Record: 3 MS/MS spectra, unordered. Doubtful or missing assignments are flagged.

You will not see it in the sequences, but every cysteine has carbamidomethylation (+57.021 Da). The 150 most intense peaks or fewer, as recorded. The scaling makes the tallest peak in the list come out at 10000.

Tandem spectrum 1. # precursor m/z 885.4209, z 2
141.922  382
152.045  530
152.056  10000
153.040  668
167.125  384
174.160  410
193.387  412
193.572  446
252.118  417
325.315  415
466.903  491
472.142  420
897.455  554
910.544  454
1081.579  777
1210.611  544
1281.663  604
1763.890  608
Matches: {"DAGNMAEAIQSYSTALK": "strong"}
Explained intensity: 16%
Peak annotations: 472.142 is b5-NH3; 897.455 is y8; 1081.579 is y10; 1210.611 is y11; 1281.663 is y12

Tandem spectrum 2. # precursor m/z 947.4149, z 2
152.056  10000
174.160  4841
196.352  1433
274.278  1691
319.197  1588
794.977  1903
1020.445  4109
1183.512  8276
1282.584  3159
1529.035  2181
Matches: {"WDYFVYGNNASESWR": "weak"}
Peak annotations: 1020.445 is y9; 1183.512 is y10; 1282.584 is y11

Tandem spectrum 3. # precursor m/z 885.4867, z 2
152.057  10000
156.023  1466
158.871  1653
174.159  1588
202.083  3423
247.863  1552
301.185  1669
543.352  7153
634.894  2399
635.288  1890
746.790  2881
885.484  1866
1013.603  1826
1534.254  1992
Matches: {"SNVNQTLEVELPTVVK": "weak"}
Peak annotations: 202.083 is b2; 543.352 is y5; 885.484 is prec²⁺; 1013.603 is y9

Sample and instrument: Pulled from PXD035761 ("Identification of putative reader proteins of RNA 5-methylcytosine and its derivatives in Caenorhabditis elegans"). This one is from Caenorhabditis elegans. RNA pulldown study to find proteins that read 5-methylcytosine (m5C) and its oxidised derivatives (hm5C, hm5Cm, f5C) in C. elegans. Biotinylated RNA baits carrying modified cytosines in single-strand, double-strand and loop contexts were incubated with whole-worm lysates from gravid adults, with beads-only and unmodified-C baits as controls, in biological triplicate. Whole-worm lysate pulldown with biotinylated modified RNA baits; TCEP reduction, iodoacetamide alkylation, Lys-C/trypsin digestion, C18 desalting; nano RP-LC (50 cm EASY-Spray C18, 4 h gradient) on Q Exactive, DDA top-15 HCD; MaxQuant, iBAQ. Cleaved with trypsin. The spectra were recorded on Q Exactive. Charge deconvolution was applied to those fragments whose charge was readable.